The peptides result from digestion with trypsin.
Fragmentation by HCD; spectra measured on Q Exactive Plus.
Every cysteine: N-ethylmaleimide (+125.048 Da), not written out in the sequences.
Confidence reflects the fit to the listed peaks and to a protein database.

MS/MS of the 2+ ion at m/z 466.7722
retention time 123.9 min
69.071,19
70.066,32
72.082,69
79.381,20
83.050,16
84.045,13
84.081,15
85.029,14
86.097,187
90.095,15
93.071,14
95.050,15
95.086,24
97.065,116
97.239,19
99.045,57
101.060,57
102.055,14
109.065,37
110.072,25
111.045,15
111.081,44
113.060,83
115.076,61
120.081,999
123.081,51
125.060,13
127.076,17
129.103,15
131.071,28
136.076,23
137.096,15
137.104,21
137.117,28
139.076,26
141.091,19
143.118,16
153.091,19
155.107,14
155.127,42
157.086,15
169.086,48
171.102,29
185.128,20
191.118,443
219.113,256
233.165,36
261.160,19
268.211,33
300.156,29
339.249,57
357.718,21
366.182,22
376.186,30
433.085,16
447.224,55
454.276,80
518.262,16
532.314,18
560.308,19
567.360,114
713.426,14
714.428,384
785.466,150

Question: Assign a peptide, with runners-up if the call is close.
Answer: FAFLDALK(+8.01) - confident, 99%

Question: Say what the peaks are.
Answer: imm(L/I) 86.097; imm(F) 120.081; y1-H2O 137.117; y1 155.127; int(AL) 185.128; a2 191.118; b2 219.113; int(FL-CO) 233.165; int(FL) 261.160; y2 268.211; int(LDA) 300.156; y3 339.249; y6^2+ 357.718; b3 366.182; int(FLD) 376.186; int(AFLD) 447.224; y4 454.276; y5 567.360; y6 714.428; y7 785.466

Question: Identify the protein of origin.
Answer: ATPase family AAA domain-containing protein 3A homolog (bor, Q9VEX6), residues 297 to 304.

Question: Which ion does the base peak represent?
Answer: What appears at m/z 120.081 is imm(F), namely the immonium ion of phenylalanine.